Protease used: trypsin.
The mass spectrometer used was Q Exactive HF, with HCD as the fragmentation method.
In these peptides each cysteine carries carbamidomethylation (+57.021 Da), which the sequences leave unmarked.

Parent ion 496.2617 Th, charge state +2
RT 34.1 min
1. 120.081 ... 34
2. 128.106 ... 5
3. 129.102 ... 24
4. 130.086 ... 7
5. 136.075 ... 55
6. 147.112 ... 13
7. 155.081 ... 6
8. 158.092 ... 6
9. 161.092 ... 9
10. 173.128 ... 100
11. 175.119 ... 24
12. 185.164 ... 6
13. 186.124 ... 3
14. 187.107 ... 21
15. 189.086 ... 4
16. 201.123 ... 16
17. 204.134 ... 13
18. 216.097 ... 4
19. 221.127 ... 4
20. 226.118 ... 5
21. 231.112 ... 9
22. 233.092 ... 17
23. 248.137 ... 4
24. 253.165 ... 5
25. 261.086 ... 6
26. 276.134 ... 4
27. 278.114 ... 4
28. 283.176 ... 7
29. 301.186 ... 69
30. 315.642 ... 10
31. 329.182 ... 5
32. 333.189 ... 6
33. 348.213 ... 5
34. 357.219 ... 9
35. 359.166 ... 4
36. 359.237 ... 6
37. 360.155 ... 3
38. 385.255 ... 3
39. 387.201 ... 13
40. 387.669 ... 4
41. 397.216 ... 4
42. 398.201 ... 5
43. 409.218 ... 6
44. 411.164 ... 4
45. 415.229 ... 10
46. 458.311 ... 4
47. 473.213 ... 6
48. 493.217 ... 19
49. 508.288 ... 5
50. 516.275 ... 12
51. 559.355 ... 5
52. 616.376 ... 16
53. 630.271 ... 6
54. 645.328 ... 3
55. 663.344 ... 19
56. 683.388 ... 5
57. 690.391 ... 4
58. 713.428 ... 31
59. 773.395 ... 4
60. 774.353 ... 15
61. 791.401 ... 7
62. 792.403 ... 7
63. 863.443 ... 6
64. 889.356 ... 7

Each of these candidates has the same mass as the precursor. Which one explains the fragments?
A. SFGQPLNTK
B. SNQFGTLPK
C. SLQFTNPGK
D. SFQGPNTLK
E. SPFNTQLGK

C - SLQFTNPGK.

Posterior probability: 99%
Peak assignments: y1 147.112; y2 204.134; y3 301.186; y4 415.229; y5 516.275; y6 663.344; y7 791.401; b2 201.123; b3 329.182; y1-H2O 129.102; y1-NH3 130.086; y2-H2O 186.124; y2-NH3 187.107; y3-H2O 283.176; y4-H2O 397.216; y4-NH3 398.201; y6-H2O 645.328; y7-H2O 773.395; y7-H2O 2+ 387.201; a2 173.128; internal PG 155.081; internal TN 216.097; internal QF-CO 248.137; internal QF 276.134; imm. F 120.081